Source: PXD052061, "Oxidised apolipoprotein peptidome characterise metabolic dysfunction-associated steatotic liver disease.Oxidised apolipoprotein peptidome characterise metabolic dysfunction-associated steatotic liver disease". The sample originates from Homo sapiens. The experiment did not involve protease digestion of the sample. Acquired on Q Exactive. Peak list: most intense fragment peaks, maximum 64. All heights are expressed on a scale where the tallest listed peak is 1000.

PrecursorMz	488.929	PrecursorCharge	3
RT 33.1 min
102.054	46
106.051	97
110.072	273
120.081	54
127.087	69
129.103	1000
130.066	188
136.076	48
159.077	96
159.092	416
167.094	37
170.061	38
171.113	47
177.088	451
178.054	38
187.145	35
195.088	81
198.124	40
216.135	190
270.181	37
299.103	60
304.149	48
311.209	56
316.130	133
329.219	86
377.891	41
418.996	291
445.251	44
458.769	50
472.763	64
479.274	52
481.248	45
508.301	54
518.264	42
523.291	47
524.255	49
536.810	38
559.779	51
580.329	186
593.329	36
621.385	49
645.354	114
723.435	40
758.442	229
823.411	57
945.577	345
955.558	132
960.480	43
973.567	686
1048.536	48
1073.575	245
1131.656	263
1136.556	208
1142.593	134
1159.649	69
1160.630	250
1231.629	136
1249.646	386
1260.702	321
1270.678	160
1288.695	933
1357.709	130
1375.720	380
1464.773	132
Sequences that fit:
  SKITHRIHWESA: 99%
Modifications: none
Formula: C65H101N21O18
Intensity explained: 63%
Bonds covered: 8 of 11
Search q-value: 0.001
Species: Homo sapiens
Measured neutral mass: 1463.765 Da
Order taken from the database: S1-K2, H5-R6, I7-H8
Fragment annotation:
1288.695: b10
973.567: b8
177.088: y2
159.092: imm W
1249.646: y10
1375.720: b11
945.577: a8
1260.702: a10
110.072: imm H
1131.656: a9
1136.556: y9
216.135: b2
580.329: b9^2+
1270.678: b10-18
1231.629: y10-18
316.130: int WE
1464.773: parent
955.558: b8-18
1357.709: b11-18
159.077: y2-18
329.219: b3
1159.649: b9
311.209: b3-18
508.301: int ITHR
559.779: y9-18^2+
102.054: imm E
518.264: y8^2+
198.124: b2-18
723.435: b6
593.329: int RIHW